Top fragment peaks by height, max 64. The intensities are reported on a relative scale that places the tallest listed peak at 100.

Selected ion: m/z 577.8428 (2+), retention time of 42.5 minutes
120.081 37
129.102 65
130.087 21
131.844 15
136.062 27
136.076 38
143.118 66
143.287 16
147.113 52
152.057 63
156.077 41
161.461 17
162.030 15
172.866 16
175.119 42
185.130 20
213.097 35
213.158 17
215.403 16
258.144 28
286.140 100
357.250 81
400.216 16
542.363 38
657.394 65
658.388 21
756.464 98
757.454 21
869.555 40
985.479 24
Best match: GDIIVN[+0.9840]GKPIK 0.99
PTMs: deamidation on N6
Formula: C52H91N13O16
Matched intensity: 50%
Protein: Small ribosomal subunit protein uS9 (rpsI, Q1LRC9)
Location: 26-36
Species: Cupriavidus metallidurans
Annotation:
286.140	b3+
756.464	y7+
357.250	y3+
129.102	y1-H2O+
657.394	y6+
147.113	y1+
542.363	y5+
258.144	a3+
130.087	y1-NH3+
213.158	int(IV)
400.216	int(VN[+0.9840]GK)

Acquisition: Derived from Cupriavidus metallidurans CH34. The sample: medium: Tris-buffered mineral salt medium with sodium gluconate. The digesting enzyme was trypsin. Setup: Orbitrap Exploris 480, HCD.